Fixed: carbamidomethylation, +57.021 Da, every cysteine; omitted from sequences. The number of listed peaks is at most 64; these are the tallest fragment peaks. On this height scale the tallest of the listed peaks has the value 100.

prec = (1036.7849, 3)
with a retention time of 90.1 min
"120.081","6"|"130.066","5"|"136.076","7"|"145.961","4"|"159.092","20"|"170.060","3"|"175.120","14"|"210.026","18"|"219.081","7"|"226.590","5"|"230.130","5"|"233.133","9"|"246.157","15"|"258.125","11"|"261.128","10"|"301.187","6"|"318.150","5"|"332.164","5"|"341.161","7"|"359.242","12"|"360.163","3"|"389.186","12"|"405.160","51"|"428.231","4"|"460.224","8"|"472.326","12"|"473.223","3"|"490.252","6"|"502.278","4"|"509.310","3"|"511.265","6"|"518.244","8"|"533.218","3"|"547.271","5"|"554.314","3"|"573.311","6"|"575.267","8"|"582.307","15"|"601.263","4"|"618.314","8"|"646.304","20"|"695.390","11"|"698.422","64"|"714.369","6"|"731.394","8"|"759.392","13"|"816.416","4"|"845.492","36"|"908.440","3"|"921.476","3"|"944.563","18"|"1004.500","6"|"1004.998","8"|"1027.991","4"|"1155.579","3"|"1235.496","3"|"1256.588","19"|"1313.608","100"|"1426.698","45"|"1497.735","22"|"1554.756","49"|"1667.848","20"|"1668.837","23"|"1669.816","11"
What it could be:
1. DDFDRDDVEQYFNYMGMLAVEGTYSK [60%]
Measured neutral mass: 3107.333 Da
Identified fragments: 120.081: imm. F, 136.076: imm. Y, 1155.579: y11, 1235.496: b10

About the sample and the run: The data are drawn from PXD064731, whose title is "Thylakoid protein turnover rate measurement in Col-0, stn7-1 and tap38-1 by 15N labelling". Species sampled: Arabidopsis thaliana. The sample: strain: Col-0; genotype: wild type; treatment: 15N metabolic labelling. The proteins had been digested by trypsin. Recorded with HCD fragmentation (instrument: Orbitrap Exploris 240).